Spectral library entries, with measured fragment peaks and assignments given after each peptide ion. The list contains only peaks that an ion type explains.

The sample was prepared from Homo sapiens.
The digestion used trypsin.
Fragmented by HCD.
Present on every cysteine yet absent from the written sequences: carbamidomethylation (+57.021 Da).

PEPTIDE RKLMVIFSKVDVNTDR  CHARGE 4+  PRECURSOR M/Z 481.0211
120.081 (Intensität 37) [F immonium]
158.092 (Intensität 7) [y1-NH3+]
175.118 (Intensität 46) [y1+]
216.133 (Intensität 33) [int(SK)]
233.163 (Intensität 13) [int(IF-CO)]
261.159 (Intensität 7) [int(IF)]
314.700 (Intensität 12) [b5++]
363.200 (Intensität 8) [int(FSK)]
391.192 (Intensität 18) [y3+]
398.287 (Intensität 13) [b3+]
462.271 (Intensität 12) [int(FSKV)]
473.750 (Intensität 42) [y8++]
501.330 (Intensität 11) [a4+]
505.235 (Intensität 45) [y4+]
517.266 (Intensität 54) [y9++]
529.327 (Intensität 51) [b4+]
590.801 (Intensität 100) [y10++]
600.399 (Intensität 35) [a5+]
604.305 (Intensität 57) [y5+]
628.400 (Intensität 62) [b5+]
647.343 (Intensität 86) [y11++]
719.331 (Intensität 89) [y6+]
818.390 (Intensität 92) [y7+]
1033.529 (Intensität 14) [y9+]
Posterior probability: 99%

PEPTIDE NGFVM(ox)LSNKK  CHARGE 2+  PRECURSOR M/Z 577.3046
120.080 (Intensität 99) [F immonium]
129.102 (Intensität 44) [y1-H2O+]
130.086 (Intensität 13) [y1-NH3+]
144.076 (Intensität 18) [a2+]
147.113 (Intensität 19) [y1+]
172.071 (Intensität 91) [b2+]
177.103 (Intensität 14) [int(GF-CO)]
205.099 (Intensität 8) [int(GF)]
247.112 (Intensität 7) [int(VM(ox))]
275.210 (Intensität 15) [y2+]
291.148 (Intensität 15) [a3+]
302.115 (Intensität 7) [b3-NH3+]
304.166 (Intensität 8) [int(GFV)]
319.139 (Intensität 100) [b3+]
389.254 (Intensität 10) [y3+]
401.183 (Intensität 8) [b4-NH3+]
476.284 (Intensität 28) [y4+]
491.773 (Intensität 30) [y8++]
520.281 (Intensität 40) [y9++]
545.307 (Intensität 36) [parent-CH4SO++]
568.304 (Intensität 8) [parent-H2O++]
568.791 (Intensität 37) [parent-NH3++]
589.367 (Intensität 34) [y5+]
672.407 (Intensität 31) [y6-CH4SO+]
736.400 (Intensität 88) [y6+]
771.468 (Intensität 35) [y7-CH4SO+]
835.468 (Intensität 85) [y7+]
Posterior probability: 99%

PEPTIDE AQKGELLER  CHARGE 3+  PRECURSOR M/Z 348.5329
158.092 (Intensität 10) [y1-NH3+]
175.119 (Intensität 97) [y1+]
183.076 (Intensität 9) [b2-NH3+]
200.103 (Intensität 11) [b2+]
215.139 (Intensität 8) [int(EL-CO)]
243.134 (Intensität 8) [int(EL)]
249.123 (Intensität 7) [b5-NH3++]
286.150 (Intensität 8) [y2-H2O+]
287.135 (Intensität 16) [y2-NH3+]
297.156 (Intensität 7) [int(KGE-H2O)]
300.155 (Intensität 7) [int(GEL)]
304.161 (Intensität 82) [y2+]
315.166 (Intensität 14) [int(KGE)]
385.221 (Intensität 6) [b4+]
400.217 (Intensität 9) [y3-NH3+]
414.237 (Intensität 7) [y7-NH3++]
417.245 (Intensität 100) [y3+]
422.749 (Intensität 9) [y7++]
428.252 (Intensität 6) [int(KGEL)]
477.771 (Intensität 22) [y8-H2O++]
514.262 (Intensität 19) [b5+]
530.329 (Intensität 41) [y4+]
627.351 (Intensität 6) [b6+]
659.371 (Intensität 14) [y5+]
698.383 (Intensität 16) [y6-H2O+]
716.393 (Intensität 91) [y6+]
Posterior probability: 99%

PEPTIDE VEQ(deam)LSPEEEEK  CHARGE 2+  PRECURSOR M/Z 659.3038
129.102 (Intensität 3) [y1-H2O+]
201.122 (Intensität 64) [a2+]
227.101 (Intensität 2) [int(PE)]
229.117 (Intensität 74) [b2+]
259.091 (Intensität 11) [int(EQ(deam))]
330.163 (Intensität 5) [a3+]
354.164 (Intensität 3) [int(EQ(deam)L-H2O)]
356.142 (Intensität 5) [int(PEE)]
358.158 (Intensität 42) [b3+]
372.175 (Intensität 5) [int(EQ(deam)L)]
380.669 (Intensität 14) [y6++]
387.185 (Intensität 5) [y3-H2O+]
405.193 (Intensität 5) [y3+]
424.186 (Intensität 5) [y7++]
471.244 (Intensität 5) [b4+]
485.183 (Intensität 8) [int(PEEE)]
534.239 (Intensität 14) [y4+]
614.228 (Intensität 7) [int(PEEEE)]
663.279 (Intensität 5) [y5+]
742.316 (Intensität 3) [y6-H2O+]
760.332 (Intensität 100) [y6+]
829.353 (Intensität 5) [y7-H2O+]
847.362 (Intensität 96) [y7+]
960.450 (Intensität 42) [y8+]
1071.484 (Intensität 18) [y9-H2O+]
1089.494 (Intensität 69) [y9+]
1200.535 (Intensität 2) [y10-H2O+]
1218.538 (Intensität 12) [y10+]
Posterior probability: 99%